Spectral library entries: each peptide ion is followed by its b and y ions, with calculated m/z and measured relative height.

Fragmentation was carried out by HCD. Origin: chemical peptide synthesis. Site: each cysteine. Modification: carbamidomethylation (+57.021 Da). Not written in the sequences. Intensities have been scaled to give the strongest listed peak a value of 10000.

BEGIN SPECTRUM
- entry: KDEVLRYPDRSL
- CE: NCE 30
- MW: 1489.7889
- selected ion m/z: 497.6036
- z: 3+
# Product m/z	relative abundance	assignment
244.129	200	b2
294.161	100	y5++
371.216	100	b6++
375.235	500	y3
453.743	200	y7++
472.240	100	b4
510.285	600	y8++
558.788	200	b9++
559.819	900	y9++
587.315	500	y5
624.341	3000	y10++
681.854	10000	y11++
750.378	300	y6
END SPECTRUM

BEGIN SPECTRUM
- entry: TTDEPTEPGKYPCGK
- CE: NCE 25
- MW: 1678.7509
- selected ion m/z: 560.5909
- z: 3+
# Product m/z	relative abundance	assignment
203.103	3000	b2
204.134	100	y2
318.130	500	b3
447.172	500	b4
453.729	1700	y8++
461.218	600	y4
518.250	100	y9++
568.774	200	y10++
617.300	7500	y11++
624.281	400	y5
681.822	1600	y12++
739.335	10000	y13++
789.859	1500	y14++
906.450	1500	y8
END SPECTRUM

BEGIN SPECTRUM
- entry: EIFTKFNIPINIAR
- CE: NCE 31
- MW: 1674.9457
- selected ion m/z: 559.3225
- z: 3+
# Product m/z	relative abundance	assignment
175.119	1300	y1
243.134	10000	b2
246.156	700	y2
342.214	2700	y6++
359.240	600	y3
390.202	400	b3
473.283	5601	y4
491.250	400	b4
497.274	200	b8++
545.800	200	b9++
586.367	1200	y5
593.359	300	y10++
643.883	200	y11++
683.420	6802	y6
717.417	5098	y12++
751.424	700	b13++
766.413	200	b6
796.504	100	y7
880.456	700	b7
910.547	300	y8
993.540	600	b8
1057.615	400	y9
END SPECTRUM

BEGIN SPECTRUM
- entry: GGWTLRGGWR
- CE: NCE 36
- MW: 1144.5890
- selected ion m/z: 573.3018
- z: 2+
# Product m/z	relative abundance	assignment
115.050	610	b2
175.119	10000	y1
301.130	4023	b3
316.175	366	y5++
361.198	366	y2
372.717	1219	y6++
402.177	2561	b4
418.220	854	y3
423.241	732	y7++
475.241	8291	y4
486.246	244	b9++
515.261	366	b5
516.280	1097	y8++
544.791	366	y9++
631.342	244	y5
671.362	2195	b6
728.384	2683	b7
744.426	244	y6
971.485	2439	b9
END SPECTRUM

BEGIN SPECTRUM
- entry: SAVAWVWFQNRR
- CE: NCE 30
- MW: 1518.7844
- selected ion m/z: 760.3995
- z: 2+
# Product m/z	relative abundance	assignment
159.076	1757	b2
175.119	6216	y1
258.145	10000	b3
329.182	5542	b4
453.738	946	y6++
515.261	3379	b5
596.312	3918	y8++
614.330	2974	b6
631.831	1757	y9++
681.365	1487	y10++
716.883	946	y11++
720.390	946	y5
906.469	3379	y6
1345.680	3513	b11
END SPECTRUM

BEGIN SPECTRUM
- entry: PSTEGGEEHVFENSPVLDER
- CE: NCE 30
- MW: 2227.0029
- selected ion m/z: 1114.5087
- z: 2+
# Product m/z	relative abundance	assignment
304.162	10000	y2
815.426	1666	y7
907.421	3333	y16++
924.369	5000	b9
1022.466	5000	y18++
1023.438	6665	b10
1058.511	5000	y9
1170.506	1666	b11
1205.580	10000	y10
1304.648	3333	y11
1441.707	3333	y12
END SPECTRUM

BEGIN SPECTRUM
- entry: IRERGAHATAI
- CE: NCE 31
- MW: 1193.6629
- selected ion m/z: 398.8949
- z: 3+
# Product m/z	relative abundance	assignment
132.102	4600	y1
203.139	2000	y2
270.192	100	b2
342.201	200	b6++
399.235	300	b3
410.730	10000	b7++
446.249	4900	b8++
496.773	7700	b9++
532.291	5400	b10++
541.297	700	y10++
683.395	200	b6
END SPECTRUM

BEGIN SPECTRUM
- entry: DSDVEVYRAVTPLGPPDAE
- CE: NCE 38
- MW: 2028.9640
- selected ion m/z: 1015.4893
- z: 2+
# Product m/z	relative abundance	assignment
148.060	400	y1
203.066	400	b2
219.098	500	y2
318.093	2400	b3
334.124	400	y3
417.162	1200	b4
431.177	4199	y4
528.230	10000	y5
546.204	1700	b5
585.251	1700	y6
645.273	800	b6
698.336	100	y7
795.388	900	y8
808.336	200	b7
896.436	300	y9
964.437	1300	b8
1035.474	800	b9
1134.543	600	b10
1222.643	300	y12
1235.590	900	b11
1332.643	100	b12
1385.706	500	y13
1445.727	400	b13
1484.774	300	y14
1502.749	1000	b14
1613.817	200	y15
END SPECTRUM

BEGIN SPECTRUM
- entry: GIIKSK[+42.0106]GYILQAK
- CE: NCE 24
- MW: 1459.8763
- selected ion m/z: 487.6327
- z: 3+
# Product m/z	relative abundance	assignment
147.113	100	y1
171.113	800	b2
218.150	300	y2
284.197	100	b3
286.692	200	y5++
346.208	300	y3
368.224	100	y6++
445.261	200	b8++
459.293	1801	y4
499.324	200	b5
525.303	100	y9++
572.377	1300	y5
589.351	1700	y10++
645.893	10000	y11++
669.429	200	b6
726.451	700	b7
735.440	300	y6
792.461	700	y7
889.514	700	b8
1002.598	100	b9
1049.599	600	y9
END SPECTRUM

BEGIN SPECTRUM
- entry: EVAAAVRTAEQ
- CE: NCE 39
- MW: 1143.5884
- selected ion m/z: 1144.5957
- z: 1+
# Product m/z	relative abundance	assignment
147.076	1500	y1
229.118	5400	b2
276.119	800	y2
300.155	10000	b3
347.156	200	y3
371.193	10000	b4
442.230	8398	b5
448.204	600	y4
541.298	1400	b6
604.305	1300	y5
697.399	3101	b7
703.373	700	y6
774.410	600	y7
798.447	700	b8
845.448	400	y8
869.484	1000	b9
916.485	400	y9
998.527	3999	b10
1015.553	1600	y10
END SPECTRUM

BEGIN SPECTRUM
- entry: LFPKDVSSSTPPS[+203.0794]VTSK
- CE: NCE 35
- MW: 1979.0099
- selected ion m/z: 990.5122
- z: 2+
# Product m/z	relative abundance	assignment
147.113	3101	y1
234.145	5200	y2
261.160	3401	b2
335.193	10000	y3
434.261	3301	y4
601.334	3000	b5
700.403	3799	b6
918.478	3201	y7
1062.547	1100	b10
END SPECTRUM

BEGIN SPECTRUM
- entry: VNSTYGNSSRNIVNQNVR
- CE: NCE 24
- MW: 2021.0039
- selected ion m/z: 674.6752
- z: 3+
# Product m/z	relative abundance	assignment
214.119	2300	b2
301.151	600	b3
402.198	200	b4
516.289	100	y4
565.262	200	b5
590.771	300	b11++
600.334	300	y10++
630.332	1000	y5
643.850	500	y11++
647.313	500	b12++
700.871	700	y12++
729.382	6001	y13++
810.914	5298	y14++
861.438	3101	y15++
904.954	10000	y16++
961.975	2600	y17++
END SPECTRUM

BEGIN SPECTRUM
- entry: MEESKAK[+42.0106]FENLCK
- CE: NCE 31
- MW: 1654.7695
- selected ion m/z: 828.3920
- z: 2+
# Product m/z	relative abundance	assignment
147.113	1100	y1
261.090	6401	b2
307.143	10000	y2
390.133	2800	b3
420.228	1200	y3
477.165	1000	b4
534.270	1801	y4
590.313	1801	y9++
633.829	1500	y10++
663.313	1200	y5
675.324	1300	b11++
676.297	1600	b6
698.350	4500	y11++
762.872	1600	y12++
810.381	7002	y6
846.403	1200	b7
980.487	6602	y7
1051.524	7798	y8
1179.619	1000	y9
1236.557	1500	b10
1266.651	3501	y10
1395.694	2800	y11
END SPECTRUM

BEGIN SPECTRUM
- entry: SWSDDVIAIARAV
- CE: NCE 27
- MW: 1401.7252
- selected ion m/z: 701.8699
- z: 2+
# Product m/z	relative abundance	assignment
118.086	200	y1
189.123	300	y2
274.119	7700	b2
345.224	1400	y3
361.151	800	b3
416.262	5498	y4
476.178	600	b4
529.346	3000	y5
591.205	1200	b5
600.383	7598	y6
607.812	200	b11++
643.330	200	b12++
658.354	200	y12++
690.273	1300	b6
713.467	7798	y7
803.357	500	b7
812.535	1801	y8
874.394	700	b8
927.562	1600	y9
987.478	300	b9
1042.589	2000	y10
1129.621	10000	y11
1214.616	200	b11
END SPECTRUM